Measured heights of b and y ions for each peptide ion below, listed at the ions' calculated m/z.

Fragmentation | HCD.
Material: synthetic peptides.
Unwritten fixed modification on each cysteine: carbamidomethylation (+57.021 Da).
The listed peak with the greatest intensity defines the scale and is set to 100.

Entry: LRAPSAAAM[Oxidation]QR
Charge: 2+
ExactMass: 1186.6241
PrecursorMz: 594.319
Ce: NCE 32
x: [175.119, 270.192, 303.178, 334.198, 341.230, 369.716, 424.208, 443.234, 459.727, 521.250, 525.314, 537.777, 592.287, 596.352, 663.324, 667.389, 738.426, 750.356, 847.409, 885.461, 918.446, 1013.520]
rel_int: [84, 95, 16, 9, 53, 22, 38, 12, 25, 9, 6, 20, 19, 19, 12, 47, 75, 20, 97, 33, 100, 23]
ann: ["y1", "b2", "y2", "b7(2+)", "b3", "b8(2+)", "y8(2+)", "b9(2+)", "y9(2+)", "y4", "b5", "y10(2+)", "y5", "b6", "y6", "b7", "b8", "y7", "y8", "b9", "y9", "b10"]

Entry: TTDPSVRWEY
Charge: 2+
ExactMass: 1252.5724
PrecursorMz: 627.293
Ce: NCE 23
x: [182.081, 203.103, 311.124, 318.130, 468.732, 526.246, 536.757, 653.304, 752.373, 757.384, 839.405, 936.457, 1051.484, 1072.506, 1152.532]
rel_int: [34, 27, 4, 27, 45, 29, 17, 11, 4, 4, 7, 100, 56, 17, 4]
ann: ["y1", "b2", "y2", "b3", "y7(2+)", "y8(2+)", "b9(2+)", "y4", "y5", "b7", "y6", "y7", "y8", "b9", "y9"]

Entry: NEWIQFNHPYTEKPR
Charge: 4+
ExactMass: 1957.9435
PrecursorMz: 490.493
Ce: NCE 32
x: [175.119, 244.093, 272.172, 400.267, 430.172, 430.219, 445.740, 472.905, 510.600, 514.270, 529.309, 571.291, 630.357, 644.825, 708.855, 765.397, 793.420, 890.473, 1027.532, 1141.575]
rel_int: [17, 43, 91, 21, 8, 12, 86, 11, 28, 36, 14, 25, 38, 88, 75, 50, 21, 100, 8, 5]
ann: ["y1", "b2", "y2", "y3", "b3", "y10(3+)", "y7(2+)", "y11(3+)", "y12(3+)", "y8(2+)", "y4", "y9(2+)", "y5", "y10(2+)", "y11(2+)", "y12(2+)", "y6", "y7", "y8", "y9"]

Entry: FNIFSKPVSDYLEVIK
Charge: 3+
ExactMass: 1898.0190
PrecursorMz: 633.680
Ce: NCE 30
x: [147.113, 260.197, 262.119, 359.265, 375.203, 488.308, 581.821, 601.392, 645.869, 689.385, 762.919, 764.455, 819.461, 876.483, 879.482, 966.514, 1065.583, 1162.635, 1377.762]
rel_int: [10, 8, 100, 5, 14, 9, 19, 9, 18, 21, 54, 10, 42, 15, 7, 21, 16, 69, 2]
ann: ["y1", "y2", "b2", "y3", "b3", "y4", "y10(2+)", "y5", "y11(2+)", "y12(2+)", "y13(2+)", "y6", "y14(2+)", "y15(2+)", "y7", "y8", "y9", "y10", "y12"]

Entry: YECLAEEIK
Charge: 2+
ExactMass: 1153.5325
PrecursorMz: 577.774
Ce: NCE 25
x: [147.113, 260.197, 293.113, 389.239, 431.721, 453.144, 496.242, 518.282, 566.228, 589.319, 637.265, 702.403, 766.308, 862.434, 895.350, 991.477, 1008.434]
rel_int: [8, 8, 51, 5, 17, 19, 4, 9, 3, 29, 3, 25, 2, 100, 3, 17, 3]
ann: ["y1", "y2", "b2", "y3", "y7(2+)", "b3", "y8(2+)", "y4", "b4", "y5", "b5", "y6", "b6", "y7", "b7", "y8", "b8"]

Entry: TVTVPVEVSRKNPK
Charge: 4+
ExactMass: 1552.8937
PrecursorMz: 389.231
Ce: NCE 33
x: [147.113, 201.123, 244.166, 302.171, 358.208, 365.222, 385.228, 401.239, 414.756, 479.277, 498.292, 528.812, 577.338, 626.872, 642.405, 729.437, 828.505, 957.548, 1056.616]
rel_int: [25, 71, 58, 33, 8, 13, 27, 21, 37, 100, 8, 45, 47, 1, 2, 15, 11, 14, 4]
ann: ["y1", "b2", "y2", "b3", "y3", "y6(2+)", "y10(3+)", "b4", "y7(2+)", "y8(2+)", "b5", "y9(2+)", "y10(2+)", "y11(2+)", "y5", "y6", "y7", "y8", "y9"]

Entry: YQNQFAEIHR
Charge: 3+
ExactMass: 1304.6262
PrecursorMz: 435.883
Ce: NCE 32
x: [156.593, 175.119, 213.135, 292.129, 312.178, 313.174, 386.709, 406.172, 425.262, 507.759, 534.231, 554.305, 625.342, 681.299, 772.410, 900.469]
rel_int: [4, 49, 7, 38, 57, 15, 5, 12, 64, 2, 23, 88, 100, 5, 58, 7]
ann: ["y2(2+)", "y1", "y3(2+)", "b2", "y2", "y5(2+)", "y6(2+)", "b3", "y3", "y8(2+)", "b4", "y4", "y5", "b5", "y6", "y7"]

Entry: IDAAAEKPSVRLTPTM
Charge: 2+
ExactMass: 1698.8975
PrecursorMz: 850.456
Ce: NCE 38
x: [150.058, 229.118, 251.106, 300.155, 348.159, 371.193, 442.230, 565.324, 569.814, 571.272, 718.392, 736.401, 817.460, 904.492, 1001.545, 1129.640, 1138.621, 1258.682, 1329.719, 1400.757, 1471.794]
rel_int: [2, 34, 4, 39, 9, 10, 3, 2, 2, 2, 3, 2, 2, 4, 100, 23, 2, 17, 12, 4, 2]
ann: ["y1", "b2", "y2", "b3", "y3", "b4", "b5", "y10(2+)", "b11(2+)", "b6", "y6", "y14(2+)", "y7", "y8", "y9", "y10", "b11", "y11", "y12", "y13", "y14"]